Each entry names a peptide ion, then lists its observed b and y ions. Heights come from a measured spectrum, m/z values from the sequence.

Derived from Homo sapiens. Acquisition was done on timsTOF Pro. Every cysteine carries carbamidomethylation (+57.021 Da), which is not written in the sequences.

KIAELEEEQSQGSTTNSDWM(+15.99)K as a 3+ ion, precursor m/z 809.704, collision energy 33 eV
294.148 : 152 = y2 | 313.223 : 296 = b3 | 398.668 : 476 = y6(2+) | 442.266 : 344 = b4 | 449.192 : 324 = y7(2+)
471.743 : 332 = b8(2+) | 480.228 : 312 = y3 | 499.716 : 444 = y8(2+) | 535.772 : 296 = b9(2+) | 543.232 : 176 = y9(2+)
555.350 : 424 = b5 | 571.743 : 252 = y10(2+) | 579.288 : 775 = b10(2+) | 595.254 : 232 = y4 | 635.772 : 236 = y11(2+)
643.317 : 340 = b11(2+) | 671.828 : 288 = b12(2+) | 679.288 : 536 = y12(2+) | 682.286 : 543 = y5 | 684.393 : 999 = b6
715.344 : 280 = b13(2+) | 743.317 : 92 = y13(2+) | 765.868 : 316 = b14(2+) | 796.329 : 476 = y6 | 807.839 : 192 = y14(2+)
813.435 : 579 = b7 | 816.392 : 172 = b15(2+) | 872.360 : 44 = y15(2+) | 897.377 : 687 = y7 | 916.929 : 228 = b17(2+)
936.881 : 204 = y16(2+) | 942.478 : 308 = b8 | 974.443 : 196 = b18(2+) | 993.423 : 140 = y17(2+) | 998.425 : 587 = y8
1057.945 : 148 = y18(2+) | 1067.482 : 100 = b19(2+) | 1070.536 : 244 = b9 | 1085.457 : 388 = y9 | 1093.463 : 220 = y19(2+)
1141.000 : 184 = b20(2+) | 1142.478 : 392 = y10 | 1157.568 : 328 = b10 | 1270.537 : 160 = y11 | 1285.627 : 240 = b11
1342.649 : 84 = b12 | 1357.569 : 92 = y12 | 1429.681 : 120 = b13 | 1530.728 : 108 = b14

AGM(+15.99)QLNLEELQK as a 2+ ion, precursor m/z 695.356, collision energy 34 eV
276.101 : 810 = b3 | 388.255 : 135 = y3 | 404.160 : 607 = b4 | 517.244 : 797 = b5 | 517.298 : 567 = y4
631.287 : 783 = b6 | 646.341 : 999 = y5 | 759.425 : 648 = y6 | 873.468 : 500 = y7 | 986.552 : 688 = y8
1114.610 : 405 = y9 | 1115.540 : 648 = b10 | 1243.599 : 635 = b11

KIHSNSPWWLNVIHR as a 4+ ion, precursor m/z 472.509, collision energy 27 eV
312.178 : 999 = y2 | 425.262 : 724 = y3 | 475.746 : 999 = b8(2+) | 524.330 : 928 = y4 | 562.312 : 306 = y8(2+)
580.320 : 968 = b5 | 638.373 : 367 = y5 | 667.352 : 714 = b6 | 751.457 : 469 = y6 | 788.425 : 459 = b13(2+)
950.484 : 479 = b8 | 1136.564 : 122 = b9 | 1249.648 : 459 = b10

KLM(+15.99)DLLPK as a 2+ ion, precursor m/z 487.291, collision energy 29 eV
242.186 : 183 = b2 | 244.166 : 999 = y2 | 357.250 : 156 = y3 | 389.222 : 254 = b3 | 470.334 : 205 = y4
504.249 : 705 = b4 | 585.361 : 214 = y5 | 617.333 : 553 = b5 | 730.417 : 299 = b6 | 732.396 : 334 = y6
827.470 : 281 = b7 | 845.480 : 352 = y7

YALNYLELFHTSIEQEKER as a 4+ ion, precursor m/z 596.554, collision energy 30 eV
235.108 : 632 = b2 | 432.257 : 539 = y3 | 462.235 : 312 = b4 | 560.286 : 390 = y9(2+) | 561.299 : 421 = y4
625.298 : 398 = b5 | 628.815 : 859 = y10(2+) | 689.358 : 195 = y5 | 702.349 : 546 = y11(2+) | 738.382 : 78 = b6
758.891 : 437 = y12(2+) | 783.404 : 414 = b13(2+) | 818.400 : 890 = y6 | 823.413 : 999 = y13(2+) | 879.955 : 460 = y14(2+)
931.484 : 328 = y7 | 961.486 : 554 = y15(2+) | 980.509 : 382 = b8 | 1018.508 : 375 = y16(2+) | 1018.516 : 375 = y8
1110.568 : 172 = y18(2+) | 1119.564 : 390 = y9 | 1256.623 : 211 = y10 | 1403.691 : 289 = y11

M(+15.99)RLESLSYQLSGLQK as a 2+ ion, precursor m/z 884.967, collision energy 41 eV
275.171 : 387 = y2 | 388.255 : 196 = y3 | 417.228 : 226 = b3 | 445.277 : 653 = y4 | 532.309 : 999 = y5
546.270 : 432 = b4 | 633.302 : 120 = b5 | 645.393 : 823 = y6 | 746.387 : 437 = b6 | 773.452 : 246 = y7
833.419 : 115 = b7 | 936.515 : 120 = y8 | 996.482 : 833 = b8 | 1023.547 : 146 = y9 | 1124.541 : 311 = b9
1136.631 : 60 = y10 | 1223.663 : 311 = y11 | 1237.625 : 141 = b10 | 1324.657 : 291 = b11 | 1352.706 : 65 = y12
1381.678 : 226 = b12 | 1494.762 : 100 = b13 | 1622.821 : 55 = b14

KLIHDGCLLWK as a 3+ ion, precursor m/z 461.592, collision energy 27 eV
304.182 : 723 = b5(2+) | 333.192 : 266 = y2 | 412.708 : 561 = b7(2+) | 446.276 : 590 = y3 | 469.250 : 999 = b8(2+)
492.329 : 438 = b4 | 514.753 : 685 = y8(2+) | 559.360 : 105 = y4 | 571.295 : 533 = y9(2+) | 607.356 : 476 = b5
627.837 : 571 = y10(2+) | 664.378 : 295 = b6 | 776.412 : 504 = y6 | 824.408 : 542 = b7 | 891.439 : 447 = y7
937.492 : 238 = b8 | 1028.498 : 533 = y8

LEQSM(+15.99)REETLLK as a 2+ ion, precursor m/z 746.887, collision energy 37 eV
260.197 : 561 = y2 | 371.193 : 999 = b3 | 373.281 : 404 = y3 | 1120.494 : 112 = b9 | 1122.582 : 573 = y9
1233.578 : 539 = b10 | 1346.662 : 123 = b11 | 1379.683 : 819 = y11

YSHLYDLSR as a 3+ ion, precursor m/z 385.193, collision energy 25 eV
251.103 : 652 = b2 | 262.151 : 299 = y2 | 375.235 : 292 = y3 | 388.162 : 632 = b3 | 490.262 : 449 = y4
501.246 : 163 = b4 | 653.325 : 340 = y5 | 766.409 : 999 = y6 | 779.336 : 387 = b6

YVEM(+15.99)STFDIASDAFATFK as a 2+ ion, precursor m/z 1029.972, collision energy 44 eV
263.139 : 185 = b2 | 294.181 : 193 = y2 | 392.182 : 81 = b3 | 395.229 : 379 = y3 | 466.266 : 846 = y4
539.217 : 564 = b4 | 613.334 : 540 = y5 | 626.249 : 588 = b5 | 684.372 : 379 = y6 | 727.297 : 620 = b6
799.398 : 298 = y7 | 874.365 : 548 = b7 | 886.430 : 999 = y8 | 957.468 : 588 = y9 | 989.392 : 338 = b8
1070.552 : 218 = y10 | 1102.476 : 330 = b9 | 1173.513 : 193 = b10 | 1185.579 : 822 = y11 | 1260.545 : 588 = b11
1332.647 : 234 = y12 | 1375.572 : 395 = b12 | 1433.695 : 411 = y13 | 1520.727 : 290 = y14 | 1664.715 : 370 = b15

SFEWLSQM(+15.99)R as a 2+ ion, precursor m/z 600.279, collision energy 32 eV
235.108 : 53 = b2 | 322.154 : 155 = y2 | 364.150 : 352 = b3 | 450.213 : 315 = y3 | 537.245 : 999 = y4
550.230 : 42 = b4 | 650.329 : 517 = y5 | 663.314 : 48 = b5 | 836.408 : 447 = y6 | 965.451 : 305 = y7